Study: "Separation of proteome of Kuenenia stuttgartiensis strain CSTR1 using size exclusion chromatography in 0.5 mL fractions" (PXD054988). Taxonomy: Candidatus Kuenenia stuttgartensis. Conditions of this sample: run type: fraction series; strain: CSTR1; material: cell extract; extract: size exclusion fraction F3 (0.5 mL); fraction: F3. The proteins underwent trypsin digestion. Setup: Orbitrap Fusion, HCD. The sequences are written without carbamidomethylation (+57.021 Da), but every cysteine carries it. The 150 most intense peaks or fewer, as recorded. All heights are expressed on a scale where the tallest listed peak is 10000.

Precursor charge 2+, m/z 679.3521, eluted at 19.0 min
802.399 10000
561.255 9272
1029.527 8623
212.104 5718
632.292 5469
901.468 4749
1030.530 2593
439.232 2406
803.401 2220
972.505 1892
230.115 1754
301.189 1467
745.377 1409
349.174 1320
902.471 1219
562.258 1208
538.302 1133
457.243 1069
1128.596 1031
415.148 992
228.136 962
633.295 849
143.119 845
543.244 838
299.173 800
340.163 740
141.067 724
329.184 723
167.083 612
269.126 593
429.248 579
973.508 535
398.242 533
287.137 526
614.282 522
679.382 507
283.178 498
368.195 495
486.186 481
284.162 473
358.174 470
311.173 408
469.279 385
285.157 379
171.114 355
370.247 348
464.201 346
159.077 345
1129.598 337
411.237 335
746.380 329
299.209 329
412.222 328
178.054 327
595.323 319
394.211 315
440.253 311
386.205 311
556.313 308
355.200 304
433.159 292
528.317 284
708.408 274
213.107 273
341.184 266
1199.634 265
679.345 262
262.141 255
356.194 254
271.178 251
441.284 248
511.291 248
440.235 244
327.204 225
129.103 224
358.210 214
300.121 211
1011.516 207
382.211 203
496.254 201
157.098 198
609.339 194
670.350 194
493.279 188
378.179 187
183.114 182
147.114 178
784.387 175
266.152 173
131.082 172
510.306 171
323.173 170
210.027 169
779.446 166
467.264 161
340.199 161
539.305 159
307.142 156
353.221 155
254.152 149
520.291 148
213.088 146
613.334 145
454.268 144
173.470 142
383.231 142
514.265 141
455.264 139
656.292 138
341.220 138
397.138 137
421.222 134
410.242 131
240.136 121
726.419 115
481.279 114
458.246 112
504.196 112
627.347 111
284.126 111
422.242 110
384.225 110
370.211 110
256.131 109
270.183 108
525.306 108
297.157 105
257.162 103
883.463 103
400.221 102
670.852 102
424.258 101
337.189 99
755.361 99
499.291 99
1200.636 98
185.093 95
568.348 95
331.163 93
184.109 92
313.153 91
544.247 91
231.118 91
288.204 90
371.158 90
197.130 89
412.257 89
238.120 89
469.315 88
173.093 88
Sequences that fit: {"GTAVGAVGIAPDSDK": "99%"}
PTMs: none; Theoretical neutral mass: 1356.6885 Da; Precursor mass error: +0.8 ppm; Explained intensity: 83%; Bond coverage: 13 of 14; Observed mass: 1356.690 Da; Order not fixed by the main ion series: G1-T2
Fragment annotation: 129.103 [y1-H2O], 131.082 [a2], 141.067 [b2-H2O], 143.119 [internal-AV-CO], 147.114 [y1], 157.098 [internal-VG], 159.077 [b2], 171.114 [internal-AV], 173.093 [internal-TA], 185.093 [internal-PD-CO], 212.104 [b3-H2O], 213.088 [internal-PD], 213.107 [b3-H2O 13C], 228.136 [internal-AVG], 230.115 [b3], 231.118 [b3 13C], 262.141 [y2], 270.183 [internal-VGI], 284.126 [internal-APD], 285.157 [internal-GAVG], 299.173 [internal-AVGA], 300.121 [internal-PDS], 301.189 [a4], 311.173 [b4-H2O], 327.204 [internal-VGAV], 329.184 [b4], 331.163 [y3-H2O], 341.220 [internal-AVGI], 349.174 [y3], 358.210 [a5], 368.195 [b5-H2O], 371.158 [internal-APDS], 386.205 [b5], 415.148 [internal-PDSD], 429.248 [a6], 439.232 [b6-H2O], 440.235 [b6-H2O 13C], 457.243 [b6], 458.246 [b6 13C], 464.201 [y4], 528.317 [a7], 538.302 [b7-H2O], 539.305 [b7-H2O 13C], 543.244 [y5-H2O], 544.247 [y5-H2O 13C], 556.313 [b7], 561.255 [y5], 562.258 [y5 13C], 595.323 [b8-H2O], 613.334 [b8], 614.282 [y6-H2O], 632.292 [y6], 633.295 [y6 13C], 670.350 [parent-H2O^2+], 670.852 [parent-H2O^2+ 13C], 708.408 [b9-H2O], 726.419 [b9], 745.377 [y7], 746.380 [y7 13C], 779.446 [b10-H2O], 784.387 [y8-H2O], 802.399 [y8], 803.401 [y8 13C], 883.463 [y9-H2O], 901.468 [y9], 902.471 [y9 13C], 972.505 [y10], 973.508 [y10 13C], 1011.516 [y11-H2O], 1029.527 [y11], 1030.530 [y11 13C], 1128.596 [y12], 1129.598 [y12 13C], 1199.634 [y13], 1200.636 [y13 13C]